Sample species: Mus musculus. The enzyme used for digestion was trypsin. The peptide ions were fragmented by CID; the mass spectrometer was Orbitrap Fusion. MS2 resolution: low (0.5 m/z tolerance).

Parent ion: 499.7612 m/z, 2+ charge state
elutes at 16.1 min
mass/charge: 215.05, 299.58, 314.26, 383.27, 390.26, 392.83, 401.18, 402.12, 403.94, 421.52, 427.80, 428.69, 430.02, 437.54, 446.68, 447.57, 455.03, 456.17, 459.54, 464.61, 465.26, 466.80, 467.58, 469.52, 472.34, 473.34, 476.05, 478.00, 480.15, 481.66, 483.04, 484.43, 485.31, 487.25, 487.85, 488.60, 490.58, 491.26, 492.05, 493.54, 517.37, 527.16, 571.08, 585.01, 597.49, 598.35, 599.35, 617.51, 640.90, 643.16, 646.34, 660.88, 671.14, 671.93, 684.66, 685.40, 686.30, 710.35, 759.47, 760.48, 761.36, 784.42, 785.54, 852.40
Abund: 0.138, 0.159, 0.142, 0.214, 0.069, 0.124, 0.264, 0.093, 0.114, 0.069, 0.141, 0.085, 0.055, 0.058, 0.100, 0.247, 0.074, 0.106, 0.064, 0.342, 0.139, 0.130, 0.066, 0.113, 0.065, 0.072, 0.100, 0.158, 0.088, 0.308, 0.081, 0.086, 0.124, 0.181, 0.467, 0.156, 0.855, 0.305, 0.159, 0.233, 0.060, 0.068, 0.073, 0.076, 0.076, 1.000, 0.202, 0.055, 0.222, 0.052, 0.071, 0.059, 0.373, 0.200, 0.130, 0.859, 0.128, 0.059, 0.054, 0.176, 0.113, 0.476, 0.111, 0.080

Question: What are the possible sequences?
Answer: VDVSPTSQR[Label:13C(6)15N(4)]
Estimated confidence: near certain, 99%

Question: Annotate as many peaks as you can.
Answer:
215.05,b2
314.26,b3
383.27,b4-H2O or y3-NH3
392.83,y7²⁺
401.18,b4
402.12,b4 isotope
490.58,prec-H2O²⁺
598.35,y5
685.40,y6
784.42,y7
785.54,y7 isotope